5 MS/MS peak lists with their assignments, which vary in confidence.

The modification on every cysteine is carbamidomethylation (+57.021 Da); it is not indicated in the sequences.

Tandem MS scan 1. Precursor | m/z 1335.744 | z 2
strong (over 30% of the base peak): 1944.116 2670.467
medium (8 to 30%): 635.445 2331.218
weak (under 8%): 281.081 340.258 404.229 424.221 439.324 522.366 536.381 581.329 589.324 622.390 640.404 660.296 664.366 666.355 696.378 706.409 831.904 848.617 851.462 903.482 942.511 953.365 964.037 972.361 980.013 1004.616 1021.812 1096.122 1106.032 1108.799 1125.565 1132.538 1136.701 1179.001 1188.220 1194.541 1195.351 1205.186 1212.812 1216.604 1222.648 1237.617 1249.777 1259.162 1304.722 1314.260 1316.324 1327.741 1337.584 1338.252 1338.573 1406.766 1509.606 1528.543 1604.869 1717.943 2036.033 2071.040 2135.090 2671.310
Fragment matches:
- p, 2670.467
- y23, 2331.218
- b6, 635.445
- y20, 2036.033
- b3, 340.258
- y21, 2135.090
- y24++, 1222.648
- b16-H2O, 1604.869
- y6, 706.409
- b5, 536.381
Peptide candidates:
1. LLIPVVPGVDSLNSAM(ox)AASILLFEGK (prob. 0.60)

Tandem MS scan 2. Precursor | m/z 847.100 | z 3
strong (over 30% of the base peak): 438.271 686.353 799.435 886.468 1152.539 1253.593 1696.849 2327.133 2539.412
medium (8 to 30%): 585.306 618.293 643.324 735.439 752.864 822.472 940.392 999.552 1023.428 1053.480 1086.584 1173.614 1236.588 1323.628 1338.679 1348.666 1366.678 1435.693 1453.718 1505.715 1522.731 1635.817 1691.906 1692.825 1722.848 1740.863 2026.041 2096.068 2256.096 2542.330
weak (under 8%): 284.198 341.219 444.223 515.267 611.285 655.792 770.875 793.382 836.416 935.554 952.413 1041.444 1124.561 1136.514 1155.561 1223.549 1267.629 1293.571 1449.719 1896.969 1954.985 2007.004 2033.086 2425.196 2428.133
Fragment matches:
- y8, 886.468
- y22, 2327.133
- y4, 438.271
- y6, 686.353
- y7, 799.435
- b12, 1253.593
- b11, 1152.539
- b15-H2O, 1522.731
- y5, 585.306
- y9, 999.552
- b14, 1453.718
- b14-H2O, 1435.693
- y21, 2256.096
- b12-H2O++, 618.293
- y10, 1086.584
- b13-H2O, 1348.666
- b17-H2O, 1722.848
- y8-CH4SO, 822.472
- b10, 1053.480
- y11, 1173.614
- y20, 2096.068
- b17, 1740.863
- b16-H2O, 1635.817
- y7-CH4SO, 735.439
- b13, 1366.678
- b6, 643.324
- a13, 1338.679
- y18, 1896.969
- y3, 341.219
- b3, 284.198
- y9-CH4SO, 935.554
- b4, 444.223
- b19, 1954.985
- y22-NH3++, 1155.561
- b15++, 770.875
- b5, 515.267
- y19-H2O, 2007.004
Peptide candidates:
1. LVACAQSGHEVTLSSLSLTM(ox)PPPK (prob. 0.99)
Matched intensity: 69%; Backbone bonds with an ion: 17 of 23; Source protein: Epidermal growth factor receptor substrate 15-like 1 (Eps15l1, Q60902)

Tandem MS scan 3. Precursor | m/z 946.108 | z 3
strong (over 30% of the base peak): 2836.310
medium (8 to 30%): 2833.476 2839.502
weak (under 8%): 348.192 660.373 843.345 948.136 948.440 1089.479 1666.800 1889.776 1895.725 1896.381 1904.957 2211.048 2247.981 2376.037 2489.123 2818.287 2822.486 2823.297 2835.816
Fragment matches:
- p, 2836.310
- y19, 2376.037
- y18, 2247.981
- y20, 2489.123
- b14, 1666.800
- b6, 660.373
- b19, 2211.048
- b3, 348.192
Peptide candidates:
1. AYLLQAFTHASYHYNTITDCYQR (prob. 0.90)
Matched intensity: 70%; Backbone bonds with an ion: 6 of 22; Source protein: Endoribonuclease Dicer (Dicer1, Q8R418)

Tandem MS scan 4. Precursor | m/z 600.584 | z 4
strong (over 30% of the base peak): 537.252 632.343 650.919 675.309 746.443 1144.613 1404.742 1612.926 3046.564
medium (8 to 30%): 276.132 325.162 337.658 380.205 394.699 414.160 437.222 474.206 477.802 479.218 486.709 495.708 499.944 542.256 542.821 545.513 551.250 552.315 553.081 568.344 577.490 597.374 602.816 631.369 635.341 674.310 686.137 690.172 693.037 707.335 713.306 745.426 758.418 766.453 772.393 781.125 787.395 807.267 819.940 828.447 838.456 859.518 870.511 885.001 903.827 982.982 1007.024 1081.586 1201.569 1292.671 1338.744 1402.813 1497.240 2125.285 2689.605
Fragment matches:
- y13, 1612.926
- b11, 1404.742
- b4, 537.252
- y5, 632.343
- y5-CH4SO, 568.344
- b5, 674.310
- b6, 787.395
- y6, 745.426
- b5++, 337.658
Peptide candidates:
1. NRHEHLPIFFLHLIPM(ox)LQK (prob. 0.90)
Matched intensity: 24%; Backbone bonds with an ion: 6 of 18; Source protein: Beta-1,4-galactosyltransferase 6 (B4galt6, Q9WVK5)

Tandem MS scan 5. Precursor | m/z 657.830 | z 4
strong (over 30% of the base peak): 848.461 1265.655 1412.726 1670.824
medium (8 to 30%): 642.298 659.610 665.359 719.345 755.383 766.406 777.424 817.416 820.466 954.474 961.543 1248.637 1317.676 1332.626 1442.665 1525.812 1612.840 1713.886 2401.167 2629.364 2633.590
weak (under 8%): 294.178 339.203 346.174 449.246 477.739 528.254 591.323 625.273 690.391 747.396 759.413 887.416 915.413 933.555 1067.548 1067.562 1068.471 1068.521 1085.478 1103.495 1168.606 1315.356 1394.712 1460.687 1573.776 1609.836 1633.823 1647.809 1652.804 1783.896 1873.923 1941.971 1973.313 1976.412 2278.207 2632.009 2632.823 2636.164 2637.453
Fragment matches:
- y11, 1265.655
- y12, 1412.726
- y7, 817.416
- y8, 954.474
- y14, 1612.840
- b6, 755.383
- y13, 1525.812
- y15, 1713.886
- y11-NH3, 1248.637
- b5, 642.298
- y20, 2401.167
- b12, 1460.687
- a7, 887.416
- b9-H2O, 1085.478
- b9, 1103.495
- b7, 915.413
- y10, 1168.606
- b4, 528.254
- y8++, 477.739
- y12-H2O, 1394.712
- int(FPT), 346.174
- y9, 1067.562
- y16, 1873.923
- b5-NH3, 625.273
Peptide candidates:
1. NLYHNLCTSLFPTIHGNDEVKR (prob. 0.99)
Matched intensity: 47%; Backbone bonds with an ion: 13 of 21; Source protein: DNA replication licensing factor MCM6 (Mcm6, P97311)

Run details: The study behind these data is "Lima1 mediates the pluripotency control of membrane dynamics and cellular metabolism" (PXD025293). Material from Mus musculus was analysed. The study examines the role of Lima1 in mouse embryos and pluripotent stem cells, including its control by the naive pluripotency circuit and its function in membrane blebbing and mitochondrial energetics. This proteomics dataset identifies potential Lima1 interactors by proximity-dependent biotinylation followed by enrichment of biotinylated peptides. The digesting enzyme was trypsin. Mass spectrometer used: timsTOF Pro. Processing: isotope clusters collapsed and converted to charge 1; other peaks left as measured.